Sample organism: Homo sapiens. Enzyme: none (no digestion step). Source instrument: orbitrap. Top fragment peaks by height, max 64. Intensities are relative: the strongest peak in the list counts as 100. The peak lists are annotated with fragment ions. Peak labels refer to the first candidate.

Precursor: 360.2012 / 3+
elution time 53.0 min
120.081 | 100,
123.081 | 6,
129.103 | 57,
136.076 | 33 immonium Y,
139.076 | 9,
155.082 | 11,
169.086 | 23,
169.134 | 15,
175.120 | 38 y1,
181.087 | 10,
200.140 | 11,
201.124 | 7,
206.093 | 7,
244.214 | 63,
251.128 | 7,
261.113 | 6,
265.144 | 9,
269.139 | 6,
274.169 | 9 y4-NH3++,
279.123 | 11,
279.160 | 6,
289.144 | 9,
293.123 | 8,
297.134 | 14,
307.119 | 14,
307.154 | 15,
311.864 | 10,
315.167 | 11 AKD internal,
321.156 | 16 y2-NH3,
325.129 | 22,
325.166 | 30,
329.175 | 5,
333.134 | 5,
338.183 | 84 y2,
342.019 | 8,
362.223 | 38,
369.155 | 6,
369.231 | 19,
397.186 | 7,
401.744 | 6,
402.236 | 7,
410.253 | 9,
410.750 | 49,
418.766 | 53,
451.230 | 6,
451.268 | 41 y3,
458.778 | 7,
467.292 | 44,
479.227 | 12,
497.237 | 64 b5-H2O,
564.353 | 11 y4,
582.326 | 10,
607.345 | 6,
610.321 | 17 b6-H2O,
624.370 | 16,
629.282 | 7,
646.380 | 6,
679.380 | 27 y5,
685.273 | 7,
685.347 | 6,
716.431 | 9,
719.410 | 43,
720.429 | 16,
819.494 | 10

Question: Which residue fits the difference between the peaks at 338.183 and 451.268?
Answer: The gap amounts to 113.085; the matching residue is leucine or isoleucine (L/I) at residue mass 113.084.

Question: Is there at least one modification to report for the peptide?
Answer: Negative.

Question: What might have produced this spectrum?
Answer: EAAKDLLYR
Match confidence: secure, 99%

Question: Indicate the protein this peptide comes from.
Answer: Sorting nexin-5 (SNX5, Q9Y5X3), residues 303 to 311.

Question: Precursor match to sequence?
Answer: The m/z should be 360.2012 in theory, so the error is -0.1 ppm.

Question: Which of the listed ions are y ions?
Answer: y1, y2, y3, y4 and y5.

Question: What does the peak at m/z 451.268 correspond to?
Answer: The peak at m/z 451.268 is the ion y3, which here means the last 3 residues (LYR), charge 1+.